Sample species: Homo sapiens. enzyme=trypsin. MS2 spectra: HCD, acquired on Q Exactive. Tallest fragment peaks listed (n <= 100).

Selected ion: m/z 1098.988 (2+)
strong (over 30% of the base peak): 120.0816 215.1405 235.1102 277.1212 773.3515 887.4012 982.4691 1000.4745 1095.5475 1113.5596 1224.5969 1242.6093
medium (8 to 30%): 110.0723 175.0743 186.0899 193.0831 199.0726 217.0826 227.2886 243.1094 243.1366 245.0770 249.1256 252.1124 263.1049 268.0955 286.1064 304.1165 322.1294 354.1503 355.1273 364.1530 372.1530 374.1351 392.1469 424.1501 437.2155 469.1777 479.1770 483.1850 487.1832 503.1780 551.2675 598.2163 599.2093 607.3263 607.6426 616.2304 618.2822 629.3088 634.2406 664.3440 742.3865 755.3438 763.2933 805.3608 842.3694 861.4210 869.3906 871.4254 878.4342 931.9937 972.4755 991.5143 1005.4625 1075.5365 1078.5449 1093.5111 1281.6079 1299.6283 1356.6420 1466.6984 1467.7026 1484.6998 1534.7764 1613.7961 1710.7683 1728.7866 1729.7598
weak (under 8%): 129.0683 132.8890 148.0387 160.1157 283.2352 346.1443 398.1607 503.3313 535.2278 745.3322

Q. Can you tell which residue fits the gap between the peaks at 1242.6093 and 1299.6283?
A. A difference of 57.0190 is observed; it matches glycine (G), residue mass 57.0215.

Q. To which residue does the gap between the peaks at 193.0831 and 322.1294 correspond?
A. Measured gap 129.0463 versus residue mass 129.0426: a match to glutamate (E).

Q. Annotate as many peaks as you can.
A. 110.07 is imm H; 120.08 is imm F; 175.07 is y2-H2O; 186.09 is int(GQ); 193.08 is y2; 199.07 is int(ES-H2O); 215.14 is a2; 217.08 is int(ES); 235.11 is int(DF-CO); 243.11 is int(GGQ); 243.14 is b2; 245.08 is int(ED); 249.13 is int(FE-CO); 252.11 is int(HN); 263.10 is int(DF); 277.12 is int(FE); 304.12 is y3-H2O; 322.13 is y3; 346.14 is int(FES-H2O); 364.15 is int(FES); 372.15 is int(EGGQ); 374.14 is int(EDF-H2O); 392.15 is int(EDF); 479.18 is int(DFES); 618.28 is b5-H2O; 755.34 is b6-H2O; 773.35 is b6; 869.39 is b7-H2O; 887.40 is b7; 982.47 is b8-H2O; 1000.47 is b8; 1095.55 is b9-H2O; 1113.56 is b9; 1224.60 is b10-H2O; 1242.61 is b10; 1281.61 is b11-H2O; 1299.63 is b11; 1356.64 is b12; 1466.70 is b13-H2O; 1467.70 is b13-NH3; 1484.70 is b13; 1710.77 is b15-H2O; 1728.79 is b15

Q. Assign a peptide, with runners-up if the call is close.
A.
1) EIETYHNLLEGGQEDFESS (prob. 0.99)

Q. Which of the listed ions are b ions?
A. b2, b6, b7, b8, b9, b10, b11, b12, b13 and b15.

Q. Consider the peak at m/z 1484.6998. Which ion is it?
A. The ion observed at m/z 1484.6998 is b13. It represents the first 13 residues (EIETYHNLLEGGQ), charge 1+.

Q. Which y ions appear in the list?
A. y2 and y3.